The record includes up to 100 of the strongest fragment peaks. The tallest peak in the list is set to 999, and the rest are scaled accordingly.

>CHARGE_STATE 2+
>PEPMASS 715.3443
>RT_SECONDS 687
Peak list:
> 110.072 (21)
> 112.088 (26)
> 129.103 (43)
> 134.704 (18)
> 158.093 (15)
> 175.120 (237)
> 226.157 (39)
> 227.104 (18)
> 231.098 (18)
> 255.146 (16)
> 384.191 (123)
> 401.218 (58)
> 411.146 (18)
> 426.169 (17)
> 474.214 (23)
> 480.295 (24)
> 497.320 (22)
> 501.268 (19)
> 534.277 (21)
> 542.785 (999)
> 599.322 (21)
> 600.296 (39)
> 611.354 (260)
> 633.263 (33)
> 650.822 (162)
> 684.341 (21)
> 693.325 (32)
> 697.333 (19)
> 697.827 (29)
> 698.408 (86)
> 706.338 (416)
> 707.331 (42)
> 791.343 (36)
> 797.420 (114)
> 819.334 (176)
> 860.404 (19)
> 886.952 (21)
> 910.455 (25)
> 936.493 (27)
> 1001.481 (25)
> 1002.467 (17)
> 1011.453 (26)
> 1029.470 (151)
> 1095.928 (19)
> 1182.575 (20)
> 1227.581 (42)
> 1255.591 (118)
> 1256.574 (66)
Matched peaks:
* 175.120 = y1
* 401.218 = y3
* 611.354 = y5
* 797.420 = y7
* 542.785 = y9^2
* 600.296 = y10^2
* 650.822 = y11^2
* 231.098 = b2
* 633.263 = b5
* 819.334 = b7
* 1029.470 = b9
* 158.093 = y1-NH3
* 384.191 = y3-NH3
* 936.493 = y8-NH3
* 534.277 = y9-NH3^2
* 1011.453 = b9-H2O
* 791.343 = a7
* 1001.481 = a9
* 706.338 = precursor-H2O^2
* 227.104 = internal EP
* 474.214 = internal MRGE
* 112.088 = immonium R-NH3
Assignment: ETDMRGEPLPER (prob. 0.99)
Formula: C58H96N18O22S
Calculated mass: 1428.6667 Da
Precursor mass error: +5.1 ppm
Intensity explained: 78%
Backbone bonds with an ion: 7 of 11
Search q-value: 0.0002
Source protein: 4Fe-4S ferredoxin, iron-sulphur binding, conserved site (DEACI_0673, A0A8S0WLJ0)
Position in protein: 521-532
Neutral mass: 1428.674 Da

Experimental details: organism=Acididesulfobacillus acetoxydans. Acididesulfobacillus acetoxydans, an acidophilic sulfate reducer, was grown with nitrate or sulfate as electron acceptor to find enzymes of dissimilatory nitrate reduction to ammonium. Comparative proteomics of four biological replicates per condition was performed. Experimental condition: strain: DSM 29876; material: cells; medium: anoxic basal medium with glycerol and yeast extract; time: mid-exponential phase; treatment: sulfate as electron acceptor (20 mM sulfate). Digest: trypsin. Acquired on Orbitrap Exploris 480 with HCD.